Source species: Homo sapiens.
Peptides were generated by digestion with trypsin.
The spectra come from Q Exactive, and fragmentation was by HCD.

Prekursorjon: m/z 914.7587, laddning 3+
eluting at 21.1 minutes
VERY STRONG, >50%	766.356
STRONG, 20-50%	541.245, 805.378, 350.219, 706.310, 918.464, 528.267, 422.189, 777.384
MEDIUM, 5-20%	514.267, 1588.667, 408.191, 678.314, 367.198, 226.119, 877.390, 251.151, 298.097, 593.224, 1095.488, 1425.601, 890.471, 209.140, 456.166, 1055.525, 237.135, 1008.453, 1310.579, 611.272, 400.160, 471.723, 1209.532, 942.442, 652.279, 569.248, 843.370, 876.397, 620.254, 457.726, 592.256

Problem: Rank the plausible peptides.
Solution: VLHC[Carbamidomethyl]TGHIHVYDTNSNQPQC[Propionamide]GYK
Match probability: 0.90

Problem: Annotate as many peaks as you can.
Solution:
  209.140 int. HV-28
  226.119 int. QP
  237.135 int. HV
  251.151 int. LH
  298.097 int. HC[Carbamidomethyl]
  350.219 b(3)
  367.198 y(3)
  456.166 int. HC[Carbamidomethyl]TG
  528.267 b(9)^2+
  541.245 y(4)
  620.254 int. PQC[Propionamide]GY
  652.279 y(5)-17
  766.356 y(6)
  777.384 a(7)
  805.378 b(7)
  877.390 y(7)-17
  890.471 a(8)
  918.464 b(8)
  1008.453 y(8)
  1055.525 b(9)
  1095.488 y(9)
  1209.532 y(10)
  1310.579 y(11)
  1425.601 y(12)
  1588.667 y(13)

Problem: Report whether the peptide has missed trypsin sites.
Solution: Zero missed sites.

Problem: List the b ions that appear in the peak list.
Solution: b3, b7, b8 and b9.